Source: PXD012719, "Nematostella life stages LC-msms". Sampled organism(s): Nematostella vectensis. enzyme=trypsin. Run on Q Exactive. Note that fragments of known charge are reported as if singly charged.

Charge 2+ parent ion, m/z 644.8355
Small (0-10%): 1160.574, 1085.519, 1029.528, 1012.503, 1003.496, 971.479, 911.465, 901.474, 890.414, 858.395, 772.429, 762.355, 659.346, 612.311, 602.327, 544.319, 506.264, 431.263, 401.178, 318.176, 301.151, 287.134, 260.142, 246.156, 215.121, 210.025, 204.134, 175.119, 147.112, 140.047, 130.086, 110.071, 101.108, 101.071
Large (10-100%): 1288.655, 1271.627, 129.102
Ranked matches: {"KMQELDQQLR": "99%"}
Mods: none
Molecular formula: C53H93N17O18S
Precursor error: -3.2 ppm
Explained intensity: 22%
Protein match: Septin-type G domain-containing protein (NEMVEDRAFT_v1g240575, A7RTI7)
Organism: Nematostella vectensis
Measured neutral mass: 1287.656 Da
Annotation:
101.071 Imm-Q
101.108 a1
175.119 y1
260.142 b2
506.264 y8-H2O(2+)
544.319 y4
612.311 b5-H2O
659.346 y5
772.429 y6
901.474 y7
1012.503 y8-NH3
1029.528 y8
1160.574 y9